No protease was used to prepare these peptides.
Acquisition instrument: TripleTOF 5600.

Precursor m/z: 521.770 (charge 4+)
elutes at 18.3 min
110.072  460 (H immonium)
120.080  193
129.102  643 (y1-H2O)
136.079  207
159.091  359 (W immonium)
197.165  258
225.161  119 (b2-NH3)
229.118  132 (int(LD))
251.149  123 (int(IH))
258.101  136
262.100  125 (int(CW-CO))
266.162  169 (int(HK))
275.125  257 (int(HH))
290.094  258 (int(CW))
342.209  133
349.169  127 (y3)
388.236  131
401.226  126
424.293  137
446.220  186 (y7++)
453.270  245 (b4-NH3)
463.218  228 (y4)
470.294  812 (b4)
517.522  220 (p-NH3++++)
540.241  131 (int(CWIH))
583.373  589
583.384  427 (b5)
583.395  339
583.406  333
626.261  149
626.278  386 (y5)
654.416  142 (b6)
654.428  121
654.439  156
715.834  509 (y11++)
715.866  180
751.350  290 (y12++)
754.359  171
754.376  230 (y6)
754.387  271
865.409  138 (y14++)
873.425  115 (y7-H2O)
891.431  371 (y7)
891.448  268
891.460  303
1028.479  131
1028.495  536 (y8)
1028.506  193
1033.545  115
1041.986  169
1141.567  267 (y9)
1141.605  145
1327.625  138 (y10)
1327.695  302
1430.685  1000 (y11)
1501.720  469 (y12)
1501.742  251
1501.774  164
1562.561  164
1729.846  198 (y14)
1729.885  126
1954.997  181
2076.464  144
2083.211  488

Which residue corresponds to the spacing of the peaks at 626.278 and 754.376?
The interval measures 128.098 and matches lysine (K), residue mass 128.095.

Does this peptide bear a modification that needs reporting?
No modifications to list.

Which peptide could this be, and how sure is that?
KLLDIACWIHHKYNSDK - probable, 90%

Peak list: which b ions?
b4, b5 and b6.

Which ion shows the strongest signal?
What appears at m/z 1430.685 is y11, namely the last 11 residues (CWIHHKYNSDK), charge 1+.